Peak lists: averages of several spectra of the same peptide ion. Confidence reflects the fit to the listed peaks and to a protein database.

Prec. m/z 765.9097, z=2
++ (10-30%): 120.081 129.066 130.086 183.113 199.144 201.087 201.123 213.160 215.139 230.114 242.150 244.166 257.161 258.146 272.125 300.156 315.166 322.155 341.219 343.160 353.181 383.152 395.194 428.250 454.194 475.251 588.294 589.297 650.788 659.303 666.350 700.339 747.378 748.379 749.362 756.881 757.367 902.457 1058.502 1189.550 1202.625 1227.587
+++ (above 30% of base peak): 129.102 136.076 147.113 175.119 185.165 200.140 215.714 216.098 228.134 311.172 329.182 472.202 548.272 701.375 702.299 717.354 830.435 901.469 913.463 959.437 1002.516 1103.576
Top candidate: LSQVTTAIQNAQEK (prob. 99%)
Molecular formula: C64H111N19O24; Calculated mass: 1529.8049 Da; Intensity explained: 36%; Cleavages seen: 10 of 13; Protein match: Flagellar hook-associated protein 3 (flgL, P29744); Position in protein: 80-93; Taxon: Escherichia coli
Assigned peaks: 147.113: y1; 475.251: y4; 589.297: y5; 717.354: y6; 830.435: y7; 901.469: y8; 1002.516: y9; 1103.576: y10; 1202.625: y11; 201.123: b2; 329.182: b3; 428.250: b4; 701.375: b7; 129.102: y1-H2O; 130.086: y1-NH3; 258.146: y2-H2O; 183.113: b2-H2O; 311.172: b3-H2O; 315.166: internal-SQV

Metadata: Derived from Escherichia coli. The method of fragmentation was HCD.